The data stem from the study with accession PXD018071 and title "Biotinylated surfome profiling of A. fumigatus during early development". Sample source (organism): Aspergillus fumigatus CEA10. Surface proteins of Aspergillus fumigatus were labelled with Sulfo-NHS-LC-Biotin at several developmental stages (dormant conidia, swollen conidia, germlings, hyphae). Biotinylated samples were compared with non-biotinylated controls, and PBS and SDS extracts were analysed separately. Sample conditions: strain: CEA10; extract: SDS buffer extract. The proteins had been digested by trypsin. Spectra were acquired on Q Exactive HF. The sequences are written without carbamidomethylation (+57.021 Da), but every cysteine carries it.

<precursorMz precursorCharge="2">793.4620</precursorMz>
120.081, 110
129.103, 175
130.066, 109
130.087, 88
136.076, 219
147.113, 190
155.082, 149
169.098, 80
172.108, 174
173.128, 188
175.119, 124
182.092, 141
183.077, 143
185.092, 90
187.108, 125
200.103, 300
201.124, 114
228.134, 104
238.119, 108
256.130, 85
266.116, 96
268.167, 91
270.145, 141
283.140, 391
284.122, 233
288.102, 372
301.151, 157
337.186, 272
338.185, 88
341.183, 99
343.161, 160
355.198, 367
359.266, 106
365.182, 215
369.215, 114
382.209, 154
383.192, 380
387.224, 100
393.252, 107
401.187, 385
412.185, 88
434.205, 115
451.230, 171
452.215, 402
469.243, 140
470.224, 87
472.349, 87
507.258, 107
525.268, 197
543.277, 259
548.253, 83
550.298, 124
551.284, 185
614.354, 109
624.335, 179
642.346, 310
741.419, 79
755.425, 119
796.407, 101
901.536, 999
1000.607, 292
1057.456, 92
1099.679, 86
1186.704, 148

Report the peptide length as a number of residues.
Its length is 16 residues.

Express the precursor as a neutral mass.
1584.909 Da, where the mass equals 2 times (m/z − 1.00728).

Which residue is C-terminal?
Lysine, i.e. K.

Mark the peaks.
147.113 is y1 +K, 359.266 is y3 +VI, 472.349 is y4 +L, 901.536 is y9, 1000.607 is y10 +V, 1099.679 is y11 +V, 1186.704 is y12 +S, 200.103 is b2 +QA, 301.151 is b3 +T, 129.103 is y1-H2O, 130.087 is y1-NH3, 182.092 is b2-H2O, 183.077 is b2-NH3, 283.140 is b3-H2O, 284.122 is b3-NH3, 382.209 is b4-H2O, 383.192 is b4-NH3, 469.243 is b5-H2O, 470.224 is b5-NH3, 172.108 is a2, 238.119 is int PSA-H2O, 256.130 is int PSA, 343.161 is int PSAS, 355.198 is int VPSA, 387.224 is int TVSV, 543.277 is int PSASSL

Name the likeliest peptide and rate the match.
{"QATVSVVPSASSLVIK": "99%"}

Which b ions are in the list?
b2 and b3.